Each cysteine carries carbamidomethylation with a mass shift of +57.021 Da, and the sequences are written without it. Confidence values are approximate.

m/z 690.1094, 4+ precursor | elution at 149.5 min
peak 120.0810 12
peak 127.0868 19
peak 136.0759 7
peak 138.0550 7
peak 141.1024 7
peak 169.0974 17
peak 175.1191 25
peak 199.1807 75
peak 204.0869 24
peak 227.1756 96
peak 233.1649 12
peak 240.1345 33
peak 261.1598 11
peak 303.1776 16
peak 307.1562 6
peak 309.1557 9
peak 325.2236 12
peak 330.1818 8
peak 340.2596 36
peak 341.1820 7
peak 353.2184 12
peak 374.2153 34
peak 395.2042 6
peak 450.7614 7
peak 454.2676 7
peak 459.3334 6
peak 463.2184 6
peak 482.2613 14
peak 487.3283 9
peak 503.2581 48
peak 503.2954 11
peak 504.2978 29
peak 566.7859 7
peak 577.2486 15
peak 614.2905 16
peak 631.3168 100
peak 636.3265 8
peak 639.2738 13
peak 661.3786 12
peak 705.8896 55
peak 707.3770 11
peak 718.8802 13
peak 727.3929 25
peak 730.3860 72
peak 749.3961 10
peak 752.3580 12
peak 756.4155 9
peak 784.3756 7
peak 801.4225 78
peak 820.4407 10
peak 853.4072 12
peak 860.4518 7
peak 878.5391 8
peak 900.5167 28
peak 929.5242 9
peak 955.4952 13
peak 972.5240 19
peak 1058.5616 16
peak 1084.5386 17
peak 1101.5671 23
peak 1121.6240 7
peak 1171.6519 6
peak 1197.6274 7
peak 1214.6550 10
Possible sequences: unknown

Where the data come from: Organism(s): Homo sapiens. Sample details: material: intervertebral disc; extract: 4M guanidine hydrochloride extract, tryptic peptides; fraction: high pH reversed-phase fraction 2. The sample was digested using trypsin. The peptide ions were fragmented by HCD; the mass spectrometer was Orbitrap Fusion Lumos.